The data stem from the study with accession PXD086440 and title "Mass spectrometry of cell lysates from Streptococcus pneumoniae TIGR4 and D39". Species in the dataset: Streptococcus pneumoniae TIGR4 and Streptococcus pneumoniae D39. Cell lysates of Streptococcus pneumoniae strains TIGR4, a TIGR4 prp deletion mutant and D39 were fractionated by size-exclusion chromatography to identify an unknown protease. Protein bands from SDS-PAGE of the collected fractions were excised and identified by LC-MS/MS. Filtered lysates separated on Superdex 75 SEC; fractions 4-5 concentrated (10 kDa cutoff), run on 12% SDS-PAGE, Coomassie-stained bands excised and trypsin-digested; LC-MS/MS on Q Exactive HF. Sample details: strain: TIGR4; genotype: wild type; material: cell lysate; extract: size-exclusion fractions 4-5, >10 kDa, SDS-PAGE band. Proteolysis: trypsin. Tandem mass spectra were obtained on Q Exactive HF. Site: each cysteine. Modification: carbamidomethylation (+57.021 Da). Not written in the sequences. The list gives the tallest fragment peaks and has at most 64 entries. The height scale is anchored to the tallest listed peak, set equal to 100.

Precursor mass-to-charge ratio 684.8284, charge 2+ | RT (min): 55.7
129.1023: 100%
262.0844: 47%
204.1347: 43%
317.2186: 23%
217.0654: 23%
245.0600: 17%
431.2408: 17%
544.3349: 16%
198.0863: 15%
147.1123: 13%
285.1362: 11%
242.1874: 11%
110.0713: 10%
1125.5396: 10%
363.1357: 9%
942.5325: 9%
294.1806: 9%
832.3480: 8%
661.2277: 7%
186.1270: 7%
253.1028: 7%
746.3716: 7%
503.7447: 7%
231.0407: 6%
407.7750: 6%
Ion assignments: y1-H2O 129.1023; y1 147.1123; b2-CH4SO 198.0863; y2 204.1347; b2-NH3 245.0600; b2 262.0844; y3 317.2186; b3 363.1357; y5 544.3349
Call: M(+15.99)NTSEVM(+15.99)NIIGK, probability 99%
Mods: oxidation on M1 and oxidation on M7 | Molecular formula: C55H97N15O21S2 | Calculated mass: 1367.6425 Da | Mass error: -0.2 ppm | Matched intensity: 65% | Bonds covered: 6 of 11 | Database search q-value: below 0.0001